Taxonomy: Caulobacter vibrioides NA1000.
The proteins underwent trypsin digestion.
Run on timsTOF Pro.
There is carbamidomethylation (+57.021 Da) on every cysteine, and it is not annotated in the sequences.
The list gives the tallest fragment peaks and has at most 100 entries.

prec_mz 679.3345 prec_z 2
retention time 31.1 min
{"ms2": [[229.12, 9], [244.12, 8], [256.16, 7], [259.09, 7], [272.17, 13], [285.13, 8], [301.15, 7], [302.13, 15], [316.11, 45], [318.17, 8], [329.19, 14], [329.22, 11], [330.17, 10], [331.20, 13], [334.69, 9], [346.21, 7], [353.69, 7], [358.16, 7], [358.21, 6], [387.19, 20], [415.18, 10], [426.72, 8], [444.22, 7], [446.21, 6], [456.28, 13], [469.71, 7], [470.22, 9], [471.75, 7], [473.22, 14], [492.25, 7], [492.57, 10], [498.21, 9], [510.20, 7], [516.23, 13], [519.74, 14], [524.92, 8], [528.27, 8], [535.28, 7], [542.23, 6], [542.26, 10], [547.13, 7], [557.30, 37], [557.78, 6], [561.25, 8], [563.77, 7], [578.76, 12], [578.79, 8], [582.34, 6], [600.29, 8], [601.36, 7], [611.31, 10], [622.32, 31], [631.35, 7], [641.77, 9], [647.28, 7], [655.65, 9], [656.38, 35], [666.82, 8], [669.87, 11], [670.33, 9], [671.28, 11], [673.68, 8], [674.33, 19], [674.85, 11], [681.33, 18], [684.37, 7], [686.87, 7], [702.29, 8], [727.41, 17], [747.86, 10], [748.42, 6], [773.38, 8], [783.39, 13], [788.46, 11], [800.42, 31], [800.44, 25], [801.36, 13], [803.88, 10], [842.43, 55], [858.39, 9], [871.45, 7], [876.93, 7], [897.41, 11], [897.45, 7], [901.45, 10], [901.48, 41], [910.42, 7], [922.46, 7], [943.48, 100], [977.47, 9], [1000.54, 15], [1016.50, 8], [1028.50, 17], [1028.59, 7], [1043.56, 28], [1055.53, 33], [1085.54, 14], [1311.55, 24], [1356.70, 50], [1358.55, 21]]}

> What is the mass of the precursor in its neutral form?
With 1.00728 as the proton mass, (m/z − 1.00728) × 2 = 1356.654 Da.

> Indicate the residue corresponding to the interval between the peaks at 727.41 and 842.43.
The match is aspartate (D): gap 115.02, residue mass 115.03.

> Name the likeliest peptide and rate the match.
GEEVTDAVLDGPR - 0.99

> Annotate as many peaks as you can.
y_2 = 272.17 | y_3 = 329.19 | y_4 = 444.22 | y_5 = 557.30 | y_6 = 656.38 | y_7 = 727.41 | y_8 = 842.43 | y_9 = 943.48 | b_3 = 316.11 | b_4 = 415.18 | b_5 = 516.23 | b_7 = 702.29 | b_8 = 801.36 | a_4 = 387.19 | precursor-18^2 = 670.33 | int EEV = 358.16

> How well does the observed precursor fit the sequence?
Expected m/z 679.3333; deviation +1.7 ppm.